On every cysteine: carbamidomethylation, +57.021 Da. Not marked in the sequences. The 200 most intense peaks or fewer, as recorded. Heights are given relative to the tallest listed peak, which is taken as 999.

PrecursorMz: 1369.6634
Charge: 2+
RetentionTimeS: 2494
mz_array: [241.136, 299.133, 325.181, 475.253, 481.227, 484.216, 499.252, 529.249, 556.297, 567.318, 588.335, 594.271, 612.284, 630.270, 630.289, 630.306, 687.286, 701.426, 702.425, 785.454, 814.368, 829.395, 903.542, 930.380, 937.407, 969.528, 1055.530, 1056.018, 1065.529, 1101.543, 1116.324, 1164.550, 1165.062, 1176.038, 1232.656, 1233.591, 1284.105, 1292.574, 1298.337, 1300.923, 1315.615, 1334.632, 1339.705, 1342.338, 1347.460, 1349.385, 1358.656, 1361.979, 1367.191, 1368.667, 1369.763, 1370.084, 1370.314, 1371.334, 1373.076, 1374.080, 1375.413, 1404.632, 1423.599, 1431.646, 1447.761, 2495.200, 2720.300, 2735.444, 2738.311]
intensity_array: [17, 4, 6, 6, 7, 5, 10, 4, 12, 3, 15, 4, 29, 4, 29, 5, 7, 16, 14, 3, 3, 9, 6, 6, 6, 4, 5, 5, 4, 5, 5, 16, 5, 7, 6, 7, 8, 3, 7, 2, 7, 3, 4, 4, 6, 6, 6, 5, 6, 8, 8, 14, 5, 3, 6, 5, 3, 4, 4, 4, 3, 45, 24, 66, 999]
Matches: {"ATAPASMPSDTGGFSQFNAAQILQAEK": "60%"}
Measured neutral mass: 2737.312 Da
Peak assignments:
| m/z | ion |
|---|---|
| 475.253 | y4 |
| 499.252 | b6 |
| 588.335 | y5 |
| 612.284 | b7-H2O |
| 630.289 | b7 |
| 701.426 | y6 |
| 702.425 | y6 M+1 |
| 814.368 | b9 |
| 1232.656 | y11 |
| 1447.761 | y13 |
| 2495.200 | y24 |
| 2738.311 | p |

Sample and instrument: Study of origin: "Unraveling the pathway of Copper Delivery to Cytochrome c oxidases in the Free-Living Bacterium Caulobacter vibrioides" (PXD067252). The sample was obtained from Caulobacter vibrioides NA1000. Conditions of this sample: strain: NA1000; material: whole cells. Digest: trypsin. Instrument: timsTOF Pro.